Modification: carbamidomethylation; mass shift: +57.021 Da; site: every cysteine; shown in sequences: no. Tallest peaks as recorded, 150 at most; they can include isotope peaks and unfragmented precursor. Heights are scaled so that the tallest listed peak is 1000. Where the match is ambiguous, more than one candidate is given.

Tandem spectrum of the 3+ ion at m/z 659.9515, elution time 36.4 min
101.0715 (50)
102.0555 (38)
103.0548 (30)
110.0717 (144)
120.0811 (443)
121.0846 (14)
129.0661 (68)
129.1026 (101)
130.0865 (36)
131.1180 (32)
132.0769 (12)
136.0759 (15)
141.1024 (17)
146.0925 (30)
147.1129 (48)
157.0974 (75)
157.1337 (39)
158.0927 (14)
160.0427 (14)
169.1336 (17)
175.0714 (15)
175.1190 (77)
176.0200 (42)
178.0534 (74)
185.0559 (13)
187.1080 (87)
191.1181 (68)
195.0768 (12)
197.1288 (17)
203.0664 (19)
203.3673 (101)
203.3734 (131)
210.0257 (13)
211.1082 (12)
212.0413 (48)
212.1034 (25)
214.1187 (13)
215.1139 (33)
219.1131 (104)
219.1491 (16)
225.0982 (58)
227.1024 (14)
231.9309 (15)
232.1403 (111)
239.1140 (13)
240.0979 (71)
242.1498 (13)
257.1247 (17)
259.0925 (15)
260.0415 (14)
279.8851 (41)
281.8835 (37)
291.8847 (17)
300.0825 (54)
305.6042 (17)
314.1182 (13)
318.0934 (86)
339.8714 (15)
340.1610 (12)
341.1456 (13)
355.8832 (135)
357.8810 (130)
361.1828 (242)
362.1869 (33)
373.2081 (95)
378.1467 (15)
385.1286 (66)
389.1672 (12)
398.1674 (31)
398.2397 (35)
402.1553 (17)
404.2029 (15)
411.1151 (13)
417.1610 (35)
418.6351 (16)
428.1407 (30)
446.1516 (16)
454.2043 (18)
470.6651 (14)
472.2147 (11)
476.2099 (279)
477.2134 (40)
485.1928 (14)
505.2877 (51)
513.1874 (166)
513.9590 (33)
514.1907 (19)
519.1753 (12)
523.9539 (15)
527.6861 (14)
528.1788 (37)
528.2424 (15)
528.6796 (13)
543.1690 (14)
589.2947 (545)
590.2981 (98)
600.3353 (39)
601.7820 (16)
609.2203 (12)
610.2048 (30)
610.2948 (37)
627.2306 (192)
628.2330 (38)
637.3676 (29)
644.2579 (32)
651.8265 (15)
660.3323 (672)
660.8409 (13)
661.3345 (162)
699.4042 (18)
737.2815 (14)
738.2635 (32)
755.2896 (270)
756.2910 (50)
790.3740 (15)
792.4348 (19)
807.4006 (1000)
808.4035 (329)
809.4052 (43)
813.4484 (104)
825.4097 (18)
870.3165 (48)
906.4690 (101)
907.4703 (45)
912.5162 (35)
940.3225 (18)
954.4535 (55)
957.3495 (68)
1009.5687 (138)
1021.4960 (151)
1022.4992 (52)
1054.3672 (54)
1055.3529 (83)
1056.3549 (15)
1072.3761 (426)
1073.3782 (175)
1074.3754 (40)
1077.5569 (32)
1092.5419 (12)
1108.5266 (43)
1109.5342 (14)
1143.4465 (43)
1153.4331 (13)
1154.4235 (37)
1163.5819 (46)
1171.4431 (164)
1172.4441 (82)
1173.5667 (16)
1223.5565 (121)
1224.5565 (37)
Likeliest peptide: HSCQNQN(+0.98)SDVFALDEGR
Confidence: 0.99
Other candidates: none
Calculated monoisotopic mass: 1976.8283 Da
Precursor mass error: +2.2 ppm
Bond coverage: 14 of 16
Source protein: Zinc finger and BTB domain-containing protein 2 (ZBTB2, Q8N680)
Taxon: Homo sapiens
Neutral mass: 1976.833 Da
Residues whose order the peaks leave open: H1-S2, F11-A12
Matched peaks: {"101.07": "imm Q", "102.06": "imm E", "110.07": "imm H", "120.08": "imm F", "121.08": "imm F 13C", "158.09": "y1-NH3", "175.07": "internal-N(+0.98)S-CO", "175.12": "y1", "185.06": "internal-N(+0.98)S-H2O", "191.12": "internal-FA-CO", "203.07": "internal-N(+0.98)S", "215.11": "y2-NH3", "219.11": "internal-FA", "225.10": "b2", "232.14": "y2", "300.08": "internal-N(+0.98)SD-H2O", "305.60": "b5-NH3^2", "314.12": "b5^2", "318.09": "internal-N(+0.98)SD", "361.18": "y3", "362.19": "y3 13C", "378.15": "b6^2", "385.13": "b3", "404.20": "y7^2", "417.16": "internal-N(+0.98)SDV", "446.15": "internal-QN(+0.98)SD", "470.67": "b8-NH3^2", "476.21": "y4", "477.21": "y4 13C", "485.19": "a4", "513.19": "b4", "514.19": "b4 13C", "527.69": "b9-H2O^2", "528.18": "b9-NH3^2", "528.68": "b9-NH3^2 13C", "589.29": "y5", "590.30": "y5 13C", "609.22": "b5-H2O", "610.20": "b5-NH3", "627.23": "b5", "628.23": "b5 13C", "737.28": "b6-H2O", "738.26": "b6-NH3", "755.29": "b6", "756.29": "b6 13C", "790.37": "y7-NH3", "807.40": "y7", "808.40": "y7 13C", "809.41": "y7 13C2", "870.32": "b7", "906.47": "y8", "907.47": "y8 13C", "940.32": "b8-NH3", "957.35": "b8", "1021.50": "y9", "1022.50": "y9 13C", "1054.37": "b9-H2O", "1055.35": "b9-NH3", "1056.35": "b9-NH3 13C", "1072.38": "b9", "1073.38": "b9 13C", "1074.38": "b9 13C2", "1108.53": "y10", "1109.53": "y10 13C", "1143.45": "a10", "1153.43": "b10-H2O", "1154.42": "b10-NH3", "1171.44": "b10", "1172.44": "b10 13C", "1223.56": "y11", "1224.56": "y11 13C"}

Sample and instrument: Derived from Homo sapiens. Conditions of this sample: strain: U2OS; material: cells; method: Q Exactive HF. Digest: trypsin. Fragmentation | HCD.